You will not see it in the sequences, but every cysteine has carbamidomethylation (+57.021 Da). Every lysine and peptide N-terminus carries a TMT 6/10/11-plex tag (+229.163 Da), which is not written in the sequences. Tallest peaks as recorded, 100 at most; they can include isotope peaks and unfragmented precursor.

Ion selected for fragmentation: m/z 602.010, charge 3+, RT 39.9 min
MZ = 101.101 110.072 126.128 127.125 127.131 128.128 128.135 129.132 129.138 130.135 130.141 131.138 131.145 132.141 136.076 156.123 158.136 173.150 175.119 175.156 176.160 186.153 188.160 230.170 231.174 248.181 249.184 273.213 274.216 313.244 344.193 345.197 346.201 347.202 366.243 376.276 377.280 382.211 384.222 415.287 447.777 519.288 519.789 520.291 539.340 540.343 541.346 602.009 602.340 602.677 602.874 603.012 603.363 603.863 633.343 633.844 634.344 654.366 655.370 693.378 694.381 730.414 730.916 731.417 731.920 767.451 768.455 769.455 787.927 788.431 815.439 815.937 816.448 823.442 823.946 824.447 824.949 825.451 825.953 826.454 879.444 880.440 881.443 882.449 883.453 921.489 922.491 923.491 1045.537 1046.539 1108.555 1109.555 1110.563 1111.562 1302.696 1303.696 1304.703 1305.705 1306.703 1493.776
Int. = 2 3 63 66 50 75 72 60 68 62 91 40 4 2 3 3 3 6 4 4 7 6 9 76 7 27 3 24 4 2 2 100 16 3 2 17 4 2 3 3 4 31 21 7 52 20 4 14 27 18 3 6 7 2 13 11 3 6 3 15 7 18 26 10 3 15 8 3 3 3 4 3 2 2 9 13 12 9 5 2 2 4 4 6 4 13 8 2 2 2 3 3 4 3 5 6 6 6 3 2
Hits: {"TGKEM(+31.99)LDYK": 0.55}
Annotation:
m/z 130.141: reporter ion
m/z 230.170: whole tag
m/z 128.128: reporter ion
m/z 128.135: reporter ion
m/z 129.138: reporter ion
m/z 127.125: reporter ion
m/z 126.128: reporter ion
m/z 130.135: reporter ion
m/z 129.132: reporter ion
m/z 539.340: y2
m/z 127.131: reporter ion
m/z 131.138: reporter ion
m/z 519.288: b5 2+
m/z 602.340: precursor 3+ M+1
m/z 519.789: b5 2+ M+1
m/z 540.343: y2 M+1
m/z 602.677: precursor 3+ M+2
m/z 376.276: y1
m/z 767.451: y4
m/z 602.009: precursor 3+
m/z 633.343: b7 2+
m/z 633.844: b7 2+ M+1
m/z 768.455: y4 M+1
m/z 231.174: whole tag M+1
m/z 520.291: b5 2+ M+2
m/z 654.366: y3
m/z 603.012: precursor 3+ M+3
m/z 131.145: reporter ion
m/z 541.346: y2 M+2
m/z 377.280: y1 M+1
m/z 634.344: b7 2+ M+2
m/z 136.076: imm(Y)
m/z 655.370: y3 M+1
m/z 769.455: y4 M+2
m/z 132.141: reporter ion M+1

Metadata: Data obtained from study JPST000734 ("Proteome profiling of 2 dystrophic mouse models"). The sample comes from Mus musculus. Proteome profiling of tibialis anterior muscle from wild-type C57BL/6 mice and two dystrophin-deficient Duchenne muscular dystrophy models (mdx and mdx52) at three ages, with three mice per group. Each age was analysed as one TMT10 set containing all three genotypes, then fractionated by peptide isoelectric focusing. Experimental condition: strain: C57BL/6 background; material: tibialis anterior muscle; health: mixed: healthy and Duchenne muscular dystrophy models; time: 16 weeks of age; multiplexed genotypes: wild type, mdx, mdx52 (3 mice each); fraction: IEF fraction 36. The digestion used trypsin. The mass spectrometer used was Q Exactive, with HCD as the fragmentation method.